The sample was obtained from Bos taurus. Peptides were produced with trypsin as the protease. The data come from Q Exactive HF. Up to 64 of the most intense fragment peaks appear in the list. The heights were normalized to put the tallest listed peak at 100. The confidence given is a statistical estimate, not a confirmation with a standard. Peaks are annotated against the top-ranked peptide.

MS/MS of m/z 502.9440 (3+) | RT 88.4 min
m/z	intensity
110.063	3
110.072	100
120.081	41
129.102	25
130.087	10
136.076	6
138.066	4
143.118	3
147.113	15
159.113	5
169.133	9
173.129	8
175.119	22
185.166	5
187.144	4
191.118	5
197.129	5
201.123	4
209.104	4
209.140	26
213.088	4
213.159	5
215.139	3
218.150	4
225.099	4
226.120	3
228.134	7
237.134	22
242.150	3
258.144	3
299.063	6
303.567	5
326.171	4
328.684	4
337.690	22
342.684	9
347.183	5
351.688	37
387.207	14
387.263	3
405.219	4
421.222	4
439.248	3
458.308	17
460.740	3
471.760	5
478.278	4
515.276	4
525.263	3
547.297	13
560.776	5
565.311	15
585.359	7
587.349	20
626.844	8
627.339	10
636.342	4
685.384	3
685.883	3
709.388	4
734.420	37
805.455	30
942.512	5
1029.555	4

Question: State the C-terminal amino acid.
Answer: Arginine, R.

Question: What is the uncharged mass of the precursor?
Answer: 1505.810 Da [(m/z − 1.00728) × 3].

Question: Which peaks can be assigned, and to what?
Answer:
y1 175.119
y4 458.308
y5 587.349
y6 734.420
y7 805.455
y8 942.512
y8^2+ 471.760
y9 1029.555
y9^2+ 515.276
y12^2+ 685.384
b2 237.134
b4 478.278
b5 565.311
b6^2+ 351.688
b7^2+ 387.207
b8^2+ 460.740
b9^2+ 525.263
b10^2+ 560.776
y11-18^2+ 626.844
y11-17^2+ 627.339
b3-18 347.183
b5-18 547.297
b6-18^2+ 342.684
a2 209.140
int(LS-28) 173.129
int(LV-28) 185.166
int(LS) 201.123
int(HA) 209.104
int(LV) 213.159
int(SH) 225.099
int(VQ) 228.134
int(QL) 242.150
imm(H) 110.072
imm(F) 120.081
y12^2+ 13C 685.883

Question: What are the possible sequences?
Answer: HVQLSHAFEALVR (confidence 99%)

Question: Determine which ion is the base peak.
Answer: At m/z 110.072: imm(H), corresponding to the immonium ion of histidine.